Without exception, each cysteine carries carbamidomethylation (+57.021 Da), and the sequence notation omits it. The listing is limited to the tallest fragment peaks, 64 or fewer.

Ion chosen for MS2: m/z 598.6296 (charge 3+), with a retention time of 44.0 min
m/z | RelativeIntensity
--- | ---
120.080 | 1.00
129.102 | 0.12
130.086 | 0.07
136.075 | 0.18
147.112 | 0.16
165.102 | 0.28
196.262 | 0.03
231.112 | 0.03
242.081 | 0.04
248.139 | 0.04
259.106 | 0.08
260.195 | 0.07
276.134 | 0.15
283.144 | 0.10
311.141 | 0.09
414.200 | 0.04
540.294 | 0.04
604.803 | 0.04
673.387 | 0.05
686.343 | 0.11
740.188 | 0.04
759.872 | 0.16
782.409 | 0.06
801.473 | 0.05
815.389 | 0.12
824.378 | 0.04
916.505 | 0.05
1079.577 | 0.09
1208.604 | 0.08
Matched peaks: [(120.080, "imm(F)"), (129.102, "y1-18"), (130.086, "y1-17"), (136.075, "imm(Y)"), (147.112, "y1"), (248.139, "a2"), (259.106, "b2-17"), (260.195, "y2"), (276.134, "b2"), (540.294, "y9^2"), (604.803, "y10^2"), (673.387, "y6"), (686.343, "y11^2"), (759.872, "y12^2"), (801.473, "y7"), (815.389, "b13-18^2"), (824.378, "b13^2"), (916.505, "y8"), (1079.577, "y9"), (1208.604, "y10")]
Interpretation: FQFYEYDKADNLIK
Match confidence: firm, 99%
Modifications: none
Formula: C85H120N18O25
Calculated mass: 1792.8672 Da
Precursor error: -0.1 ppm
Explained intensity: 79%
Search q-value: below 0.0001
Observed mass: 1792.867 Da
Residues the ladder does not order: F1-Q2, A9-L12

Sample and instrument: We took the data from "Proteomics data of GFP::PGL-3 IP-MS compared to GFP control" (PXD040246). Species: Caenorhabditis elegans. Proteolytic enzyme: trypsin. The mass spectrometer used was Orbitrap Exploris 480, with HCD as the fragmentation method.